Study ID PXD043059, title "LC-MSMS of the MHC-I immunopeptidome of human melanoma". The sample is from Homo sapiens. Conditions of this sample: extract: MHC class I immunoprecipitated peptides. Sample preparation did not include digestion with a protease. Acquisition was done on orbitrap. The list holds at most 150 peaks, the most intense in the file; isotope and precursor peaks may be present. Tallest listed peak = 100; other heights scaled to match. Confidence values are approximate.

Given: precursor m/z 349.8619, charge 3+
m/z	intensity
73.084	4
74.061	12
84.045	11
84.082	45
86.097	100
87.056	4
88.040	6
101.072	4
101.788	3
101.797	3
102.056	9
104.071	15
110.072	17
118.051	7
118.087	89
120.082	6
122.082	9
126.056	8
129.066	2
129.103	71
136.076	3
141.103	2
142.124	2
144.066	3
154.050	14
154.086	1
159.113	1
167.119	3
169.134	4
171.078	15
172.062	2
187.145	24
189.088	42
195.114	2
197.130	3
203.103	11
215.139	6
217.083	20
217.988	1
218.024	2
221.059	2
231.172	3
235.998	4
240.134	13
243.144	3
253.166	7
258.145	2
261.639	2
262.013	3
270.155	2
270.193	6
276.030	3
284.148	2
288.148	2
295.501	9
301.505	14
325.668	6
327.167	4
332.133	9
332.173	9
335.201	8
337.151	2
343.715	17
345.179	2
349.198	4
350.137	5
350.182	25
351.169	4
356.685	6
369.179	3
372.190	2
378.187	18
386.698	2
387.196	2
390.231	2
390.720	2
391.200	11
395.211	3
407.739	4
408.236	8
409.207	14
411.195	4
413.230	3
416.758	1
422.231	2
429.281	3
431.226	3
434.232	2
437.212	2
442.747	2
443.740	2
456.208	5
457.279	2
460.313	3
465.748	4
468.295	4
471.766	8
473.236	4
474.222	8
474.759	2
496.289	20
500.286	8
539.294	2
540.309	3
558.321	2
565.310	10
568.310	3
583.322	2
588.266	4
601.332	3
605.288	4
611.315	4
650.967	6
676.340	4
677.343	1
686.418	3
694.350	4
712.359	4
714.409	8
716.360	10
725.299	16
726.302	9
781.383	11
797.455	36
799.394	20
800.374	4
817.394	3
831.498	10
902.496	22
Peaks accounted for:
74.06,Imm-T
84.05,Imm-E-H2O
84.08,Imm-K-NH3
86.10,Imm-L/I
87.06,Imm-N
102.06,Imm-E
118.09,y1
189.09,a2
217.08,b2
231.17,y2
327.17,b3-H2O
345.18,b3
372.19,int. KEN
407.74,y7-NH3^2+
409.21,b7^2+
456.21,b4-H2O
457.28,int. NKTI
460.31,y4
465.75,b8^2+
471.77,y8-H2O^2+
473.24,int. ENKT
474.22,b4
500.29,int. KENK
588.27,b5
716.36,b6
799.39,b7-H2O
800.37,b7-NH3
831.50,y7
Peptide candidates: {"SEKENKTIV": "99%"}
Modified residues: none
Mass error: +2.9 ppm
Backbone bonds with an ion: 7 of 8
Neutral mass: 1046.564 Da
Residues whose order the peaks leave open: S1-E2